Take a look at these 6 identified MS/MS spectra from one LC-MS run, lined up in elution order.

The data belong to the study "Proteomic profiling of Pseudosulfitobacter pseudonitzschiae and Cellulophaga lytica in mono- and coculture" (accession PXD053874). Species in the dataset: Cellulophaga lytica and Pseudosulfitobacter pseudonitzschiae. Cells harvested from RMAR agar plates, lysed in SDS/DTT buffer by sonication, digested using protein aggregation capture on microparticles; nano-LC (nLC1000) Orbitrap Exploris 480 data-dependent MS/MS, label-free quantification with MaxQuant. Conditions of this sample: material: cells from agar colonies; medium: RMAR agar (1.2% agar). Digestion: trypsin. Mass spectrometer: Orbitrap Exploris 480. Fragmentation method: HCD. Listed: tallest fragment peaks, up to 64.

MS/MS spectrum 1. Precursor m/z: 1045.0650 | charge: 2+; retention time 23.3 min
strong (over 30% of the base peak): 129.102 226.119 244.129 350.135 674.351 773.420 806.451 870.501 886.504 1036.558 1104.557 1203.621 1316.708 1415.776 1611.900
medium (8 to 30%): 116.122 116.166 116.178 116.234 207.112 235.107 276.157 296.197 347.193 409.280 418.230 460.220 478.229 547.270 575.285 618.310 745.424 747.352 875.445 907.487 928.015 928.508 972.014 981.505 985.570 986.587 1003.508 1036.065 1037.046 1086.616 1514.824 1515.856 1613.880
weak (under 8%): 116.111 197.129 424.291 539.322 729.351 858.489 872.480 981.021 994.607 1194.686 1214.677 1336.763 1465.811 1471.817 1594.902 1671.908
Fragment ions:
* 276.157 = y2 +EK
* 347.193 = y3 +A
* 418.230 = y4 +A
* 547.270 = y5 +E
* 618.310 = y6 +A
* 747.352 = y7 +E
* 875.445 = y8 +K
* 1003.508 = y9 +Q
* 1104.557 = y10 +T
* 1203.621 = y11 +V
* 1316.708 = y12 +I
* 1415.776 = y13 +V
* 1611.900 = y15 +PV
* 806.451 = y15++
* 870.501 = y16++ +K
* 928.015 = y17++ +D
* 235.107 = b2 +SF
* 350.135 = b3 +D
* 478.229 = b4 +K
* 575.285 = b5 +P
* 674.351 = b6 +V
* 773.420 = b7 +V
* 886.504 = b8 +I
* 985.570 = b9 +V
* 1086.616 = b10 +T
* 1214.677 = b11 +Q
* 1471.817 = b13 +KE
* 1671.908 = b15 +AE
* 907.487 = b17++ +AA
* 972.014 = b18++ +E
* 129.102 = y1-H2O
* 729.351 = y7-H2O
* 460.220 = b4-H2O
* 207.112 = a2
* 745.424 = a7
* 1036.065 = precursor-H2O++
* 1036.558 = precursor-NH3++
* 197.129 = int. PV
* 244.129 = int. DK
* 296.197 = int. PVV
* 409.280 = int. PVVI
* 424.291 = int. KPVV
Rank 1: SFDKPVVIVTQKEAEAAEK, probability 99%
Protein match: Putative aminopeptidase (Celly_0601, F0RAP3)
Position in protein: 291-309

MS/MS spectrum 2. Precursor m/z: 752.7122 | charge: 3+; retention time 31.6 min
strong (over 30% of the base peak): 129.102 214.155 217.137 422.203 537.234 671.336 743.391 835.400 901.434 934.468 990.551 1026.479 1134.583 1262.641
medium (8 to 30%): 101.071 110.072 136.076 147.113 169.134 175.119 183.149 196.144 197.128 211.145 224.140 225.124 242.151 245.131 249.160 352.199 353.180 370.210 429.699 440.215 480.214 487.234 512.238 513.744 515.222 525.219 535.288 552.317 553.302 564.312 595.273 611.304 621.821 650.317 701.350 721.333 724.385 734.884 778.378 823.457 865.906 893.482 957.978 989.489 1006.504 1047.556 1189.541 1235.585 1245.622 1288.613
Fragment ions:
* 147.113 = y1 +K
* 721.333 = y8
* 429.699 = y9++ +H
* 1026.479 = y11 +PA
* 513.744 = y11++
* 1189.541 = y12 +Y
* 595.273 = y12++
* 1288.613 = y13 +V
* 701.350 = y14++ +I
* 865.906 = y17++ +DDV
* 901.434 = y18++ +A
* 957.978 = y19++ +L
* 1006.504 = y20++ +P
* 671.336 = y20+++
* 245.131 = b2 +IM
* 129.102 = y1-H2O
* 217.137 = a2
* 512.238 = int. PLADD
* 611.304 = int. PLADDV
* 110.072 = imm H
* 136.076 = imm Y
Rank 1: IMPLADDVIVYPAHGAGSAC[+71.0371]GK, probability 90%
Protein match: Beta-lactamase domain protein (Celly_2208, F0RFQ4)
Position in protein: 169-190

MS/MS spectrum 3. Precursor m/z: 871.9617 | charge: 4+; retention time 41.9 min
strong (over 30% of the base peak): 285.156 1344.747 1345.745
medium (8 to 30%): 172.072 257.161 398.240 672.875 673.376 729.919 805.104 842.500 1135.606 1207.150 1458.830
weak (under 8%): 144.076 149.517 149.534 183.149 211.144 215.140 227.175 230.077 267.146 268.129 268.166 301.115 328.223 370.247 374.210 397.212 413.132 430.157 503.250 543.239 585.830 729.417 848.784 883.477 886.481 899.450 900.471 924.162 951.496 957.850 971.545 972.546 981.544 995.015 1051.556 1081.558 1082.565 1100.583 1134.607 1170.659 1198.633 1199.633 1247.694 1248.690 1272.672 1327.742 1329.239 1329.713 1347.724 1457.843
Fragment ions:
* 1170.659 = y10
* 585.830 = y10++
* 951.496 = y16++
* 995.015 = y17++ +S
* 1051.556 = y18++ +L
* 1207.150 = y21++ +PTI
* 805.104 = y21+++
* 1272.672 = y22++ +M
* 848.784 = y22+++
* 886.481 = y23+++ +L
* 924.162 = y24+++ +L
* 957.850 = y25+++ +T
* 981.544 = y26+++ +A
* 230.077 = b2 +DN
* 301.115 = b3 +A
* 430.157 = b4 +E
* 543.239 = b5 +I
* 1198.633 = y21-NH3++
* 413.132 = b4-NH3
Rank 1: DNAEIATLLMPTILSHVQETHPLAKQETVER, probability 90%
Protein match: Glutamate--tRNA ligase (gltX, F0RHB1)
Position in protein: 350-380
Probable co-eluting peptide: NGIIPIYEPGLESIVK [z=2] - b2 172.072, b3 285.156, b4 398.240, y8 842.500, y9 971.545, y10 1134.607, y11 1247.694, y12 1344.747

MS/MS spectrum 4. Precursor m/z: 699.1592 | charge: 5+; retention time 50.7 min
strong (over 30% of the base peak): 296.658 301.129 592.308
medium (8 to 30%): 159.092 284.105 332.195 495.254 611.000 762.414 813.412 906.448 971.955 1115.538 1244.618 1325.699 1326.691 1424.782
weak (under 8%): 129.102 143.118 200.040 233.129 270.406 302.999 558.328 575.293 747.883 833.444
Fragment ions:
* 332.195 = y4
* 495.254 = y5 +Y
* 592.308 = y6 +P
* 296.658 = y6++
* 762.414 = y8 +GL
* 833.444 = y9 +A
* 301.129 = b2 +YH
* 747.883 = b14++
* 813.412 = b15++ +M
* 906.448 = b16++ +W
* 971.955 = b17++ +M
* 1115.538 = b19++ +TW
* 129.102 = y1-H2O
* 575.293 = y6-NH3
* 159.092 = imm W
Rank 1: YHPTVDIDAARALAMWMTWKTSLAGLPYGGAK, probability 90%
Protein match: Glutamate dehydrogenase (Celly_1161, F0RFP1)
Position in protein: 81-112

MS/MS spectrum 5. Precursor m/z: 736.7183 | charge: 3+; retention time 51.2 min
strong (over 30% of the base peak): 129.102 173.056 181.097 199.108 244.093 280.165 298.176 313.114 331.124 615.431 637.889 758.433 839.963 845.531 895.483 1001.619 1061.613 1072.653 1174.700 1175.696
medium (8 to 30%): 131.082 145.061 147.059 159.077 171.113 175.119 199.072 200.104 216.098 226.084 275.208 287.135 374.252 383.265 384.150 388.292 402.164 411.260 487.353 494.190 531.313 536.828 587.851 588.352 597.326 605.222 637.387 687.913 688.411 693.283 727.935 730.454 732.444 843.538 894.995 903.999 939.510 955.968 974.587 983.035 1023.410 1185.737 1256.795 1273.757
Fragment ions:
* 275.208 = y2 +KK
* 388.292 = y3 +L
* 732.444 = y6 +NMV
* 845.531 = y7 +I
* 1001.619 = y9 +GV
* 1072.653 = y10 +A
* 536.828 = y10++
* 1185.737 = y11 +I
* 758.433 = y15++
* 839.963 = y16++ +Y
* 903.999 = y17++ +Q
* 939.510 = y18++ +A
* 983.035 = y19++ +S
* 173.056 = b2 +DG
* 244.093 = b3 +A
* 331.124 = b4 +S
* 402.164 = b5 +A
* 693.283 = b7 +QY
* 1023.410 = b11
* 129.102 = y1-H2O
* 894.995 = y17-H2O++
* 895.483 = y17-NH3++
* 226.084 = b3-H2O
* 313.114 = b4-H2O
* 384.150 = b5-H2O
* 145.061 = a2
* 216.098 = a3
* 131.082 = int. AS-CO
* 159.077 = int. AS
* 200.104 = int. AQ
* 287.135 = int. SAQ
Rank 1: DGASAQYGSDAIAGVINMVLKK, probability 99%
Protein match: Outer membrane insertion C-terminal signal (Celly_1643, F0RAC3)
Position in protein: 224-245

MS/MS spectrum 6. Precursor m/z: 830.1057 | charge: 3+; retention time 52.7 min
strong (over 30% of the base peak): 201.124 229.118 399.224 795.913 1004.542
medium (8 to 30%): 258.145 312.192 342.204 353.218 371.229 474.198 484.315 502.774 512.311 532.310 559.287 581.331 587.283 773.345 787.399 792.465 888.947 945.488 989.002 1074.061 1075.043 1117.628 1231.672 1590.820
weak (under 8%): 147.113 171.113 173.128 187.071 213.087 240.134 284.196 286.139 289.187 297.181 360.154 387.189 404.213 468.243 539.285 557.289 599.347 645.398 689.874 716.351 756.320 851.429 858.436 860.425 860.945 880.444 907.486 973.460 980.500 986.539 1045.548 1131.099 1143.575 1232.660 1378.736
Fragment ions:
* 147.113 = y1 +K
* 289.187 = y3 +AA
* 404.213 = y4 +D
* 532.310 = y5 +K
* 645.398 = y6 +I
* 792.465 = y7 +F
* 907.486 = y8 +D
* 1004.542 = y9 +P
* 502.774 = y9++
* 1117.628 = y10 +I
* 1231.672 = y11 +N
* 1378.736 = y12 +F
* 689.874 = y12++
* 1590.820 = y14 +PD
* 795.913 = y14++
* 860.425 = y15++ +E
* 888.947 = y16++ +G
* 945.488 = y17++ +L
* 989.002 = y18++ +S
* 1045.548 = y19++ +L
* 1074.061 = y20++ +G
* 229.118 = b2 +DI
* 342.204 = b3 +I
* 399.224 = b4 +G
* 512.311 = b5 +L
* 599.347 = b6 +S
* 387.189 = y4-NH3
* 258.145 = y5-NH3++
* 986.539 = y9-H2O
* 787.399 = y14-NH3++
* 851.429 = y15-H2O++
* 980.500 = y18-NH3++
* 581.331 = b6-H2O
* 201.124 = a2
* 371.229 = a4
* 484.315 = a5
* 171.113 = int. IG
* 187.071 = int. GE
* 213.087 = int. PD
* 284.196 = int. IIG
* 360.154 = int. PDF
* 474.198 = int. PDFN
* 587.283 = int. PDFNI
Rank 1: DIIGLSLGEPDFNIPDFIKDAAK, probability 99%
Protein match: Aminotransferase (Celly_0638, F0RB71)
Position in protein: 33-55